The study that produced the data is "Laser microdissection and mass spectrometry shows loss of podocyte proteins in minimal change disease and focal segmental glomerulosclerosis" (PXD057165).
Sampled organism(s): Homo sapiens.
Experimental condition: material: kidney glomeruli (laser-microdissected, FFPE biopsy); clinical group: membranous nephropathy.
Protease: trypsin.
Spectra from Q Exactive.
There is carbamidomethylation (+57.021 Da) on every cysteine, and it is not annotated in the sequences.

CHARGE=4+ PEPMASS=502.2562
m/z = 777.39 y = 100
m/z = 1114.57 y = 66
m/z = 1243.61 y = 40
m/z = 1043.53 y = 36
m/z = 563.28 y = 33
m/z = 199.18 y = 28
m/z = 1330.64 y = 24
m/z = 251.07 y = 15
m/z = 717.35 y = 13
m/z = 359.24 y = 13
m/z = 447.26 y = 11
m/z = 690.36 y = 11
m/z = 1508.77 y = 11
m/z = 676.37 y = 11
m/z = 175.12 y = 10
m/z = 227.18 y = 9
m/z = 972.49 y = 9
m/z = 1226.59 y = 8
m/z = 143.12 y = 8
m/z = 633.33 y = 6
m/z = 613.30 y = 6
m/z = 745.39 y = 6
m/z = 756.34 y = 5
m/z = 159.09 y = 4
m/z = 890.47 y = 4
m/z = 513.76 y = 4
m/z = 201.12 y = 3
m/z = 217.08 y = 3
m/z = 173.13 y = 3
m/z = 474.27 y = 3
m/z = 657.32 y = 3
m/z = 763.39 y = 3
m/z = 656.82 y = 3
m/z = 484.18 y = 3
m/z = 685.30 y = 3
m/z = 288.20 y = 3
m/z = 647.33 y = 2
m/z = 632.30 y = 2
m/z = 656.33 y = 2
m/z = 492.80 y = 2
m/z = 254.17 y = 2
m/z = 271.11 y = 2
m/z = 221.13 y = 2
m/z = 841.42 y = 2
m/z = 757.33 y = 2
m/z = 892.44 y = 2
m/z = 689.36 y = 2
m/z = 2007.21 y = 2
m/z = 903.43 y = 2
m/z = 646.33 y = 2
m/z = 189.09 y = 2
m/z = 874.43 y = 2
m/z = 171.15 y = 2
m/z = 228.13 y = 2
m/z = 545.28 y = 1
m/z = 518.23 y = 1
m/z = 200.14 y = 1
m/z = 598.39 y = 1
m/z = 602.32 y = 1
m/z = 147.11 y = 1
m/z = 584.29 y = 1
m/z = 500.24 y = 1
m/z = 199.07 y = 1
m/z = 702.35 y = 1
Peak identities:
mz,ion
1114.57,y10
1243.61,y11
1043.53,y9
563.28,b5
1330.64,y12
359.24,y3
676.37,b6
175.12,y1
972.49,y8
1226.59,y11-NH3
613.30,y11-H2O(2+)
745.39,b7-H2O
513.76,y9-NH3(2+)
201.12,int LS
217.08,int SE
173.13,int LS-CO
474.27,y4
657.32,y12-NH3(2+)
763.39,b7
656.82,y12-H2O(2+)
288.20,y2
841.42,y7-NH3
892.44,b8
189.09,int SE-CO
874.43,b8-H2O
545.28,b5-H2O
199.07,int SE-H2O
702.35,y6
Sequence: SK[Methyl]FADLSEAANRNNDALR, 0.75; or SKFAD[Methyl]LSEAANRNNDALR, 0.10
The fragments leave the site open.
Protein: Vimentin (VIM, P08670) | Residues: 293-310 | Neutral mass: 2004.996 Da